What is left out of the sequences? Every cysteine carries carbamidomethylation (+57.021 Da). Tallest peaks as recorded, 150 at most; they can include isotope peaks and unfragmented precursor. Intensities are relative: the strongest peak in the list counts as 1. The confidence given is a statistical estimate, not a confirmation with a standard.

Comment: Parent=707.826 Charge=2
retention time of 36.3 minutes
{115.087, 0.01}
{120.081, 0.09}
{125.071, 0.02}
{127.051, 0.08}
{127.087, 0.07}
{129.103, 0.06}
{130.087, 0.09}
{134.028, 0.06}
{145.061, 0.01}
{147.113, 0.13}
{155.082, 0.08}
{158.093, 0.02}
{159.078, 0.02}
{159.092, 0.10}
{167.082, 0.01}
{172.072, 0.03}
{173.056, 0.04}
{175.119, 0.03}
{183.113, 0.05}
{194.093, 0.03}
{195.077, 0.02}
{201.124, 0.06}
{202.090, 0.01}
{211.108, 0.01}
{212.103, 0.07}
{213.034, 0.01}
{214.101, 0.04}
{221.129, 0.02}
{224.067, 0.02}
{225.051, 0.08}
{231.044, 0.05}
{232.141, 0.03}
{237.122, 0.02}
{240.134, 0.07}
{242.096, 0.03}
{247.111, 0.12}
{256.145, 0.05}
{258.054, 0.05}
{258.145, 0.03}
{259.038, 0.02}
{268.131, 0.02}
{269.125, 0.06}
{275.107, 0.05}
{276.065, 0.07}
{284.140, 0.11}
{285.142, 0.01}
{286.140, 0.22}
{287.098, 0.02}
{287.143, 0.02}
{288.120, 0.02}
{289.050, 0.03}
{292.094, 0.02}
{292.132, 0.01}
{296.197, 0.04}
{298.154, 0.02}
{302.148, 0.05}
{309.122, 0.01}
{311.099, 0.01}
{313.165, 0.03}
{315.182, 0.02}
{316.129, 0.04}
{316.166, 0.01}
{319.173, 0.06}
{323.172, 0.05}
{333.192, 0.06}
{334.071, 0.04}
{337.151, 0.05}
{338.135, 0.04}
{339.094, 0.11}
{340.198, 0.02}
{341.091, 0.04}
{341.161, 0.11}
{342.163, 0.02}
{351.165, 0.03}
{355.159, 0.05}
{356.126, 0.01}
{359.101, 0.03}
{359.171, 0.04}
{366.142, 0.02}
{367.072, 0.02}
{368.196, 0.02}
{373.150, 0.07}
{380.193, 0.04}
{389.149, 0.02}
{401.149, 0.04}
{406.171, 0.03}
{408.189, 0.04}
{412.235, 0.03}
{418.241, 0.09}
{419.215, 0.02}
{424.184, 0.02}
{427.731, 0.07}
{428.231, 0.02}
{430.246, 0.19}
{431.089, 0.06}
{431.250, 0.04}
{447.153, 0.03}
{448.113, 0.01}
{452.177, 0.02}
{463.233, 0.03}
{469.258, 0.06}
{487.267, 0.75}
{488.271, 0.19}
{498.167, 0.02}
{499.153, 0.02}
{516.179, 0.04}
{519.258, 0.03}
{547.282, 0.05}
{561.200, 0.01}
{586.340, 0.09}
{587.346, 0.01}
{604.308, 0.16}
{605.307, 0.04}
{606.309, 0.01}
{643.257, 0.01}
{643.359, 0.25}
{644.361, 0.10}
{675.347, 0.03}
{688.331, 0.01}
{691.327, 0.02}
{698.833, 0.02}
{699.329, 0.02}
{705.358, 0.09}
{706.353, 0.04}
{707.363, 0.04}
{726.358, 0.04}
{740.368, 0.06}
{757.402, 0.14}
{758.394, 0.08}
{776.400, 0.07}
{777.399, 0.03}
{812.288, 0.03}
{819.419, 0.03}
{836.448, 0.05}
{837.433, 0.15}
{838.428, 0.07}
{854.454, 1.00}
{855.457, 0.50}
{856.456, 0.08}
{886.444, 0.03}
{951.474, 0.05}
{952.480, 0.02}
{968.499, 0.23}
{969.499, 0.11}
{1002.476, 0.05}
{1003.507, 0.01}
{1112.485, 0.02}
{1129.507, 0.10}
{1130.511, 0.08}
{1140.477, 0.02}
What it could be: {"GDLCN(deam)PNGVGPWK": "confident, 99%"}
Monoisotopic mass: 1413.6347 Da; Matched intensity: 58%; Bond coverage: 10 of 12; Protein: Phenylethanolamine N-methyltransferase (PNMT, P11086); Position in protein: 45-57; Organism: Homo sapiens; Observed mass: 1413.637 Da; Residues whose order the peaks leave open: G1-D2, C4-N5
Annotation: internal GP-CO at 127.087 | y1-H2O at 129.103 | y1-NH3 at 130.087 | a2 at 145.061 | y1 at 147.113 | internal GP at 155.082 | W immonium at 159.092 | internal NG at 172.072 | b2 at 173.056 | internal PN at 212.103 | internal PW-CO at 256.145 | a3 at 258.145 | b3-H2O at 268.131 | internal PNG at 269.125 | internal CN(deam) at 276.065 | internal PW at 284.140 | internal PW iso1 at 285.142 | b3 at 286.140 | b3 iso1 at 287.143 | y2-H2O at 315.182 | y2-NH3 at 316.166 | y2 at 333.192 | internal GPW at 341.161 | internal GPW iso1 at 342.163 | internal PNGV at 368.196 | internal DLC at 389.149 | y3-H2O at 412.235 | y8-NH3 2+ at 419.215 | y8 2+ at 427.731 | y8 2+ iso1 at 428.231 | y3 at 430.246 | y3 iso1 at 431.250 | y4-H2O at 469.258 | y4 at 487.267 | y4 iso1 at 488.271 | b5 at 561.200 | y5 at 586.340 | y5 iso1 at 587.346 | y6 at 643.359 | y6 iso1 at 644.361 | y7-NH3 at 740.368 | y7 at 757.402 | b8-NH3 at 812.288 | y8-NH3 at 837.433 | y8 at 854.454 | y8 iso1 at 855.457 | y8 iso2 at 856.456 | y10-NH3 at 1112.485 | y10 at 1129.507 | y10 iso1 at 1130.511

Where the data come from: Source organism: Homo sapiens. Proteolytic enzyme: trypsin. How were the ions fragmented? By HCD.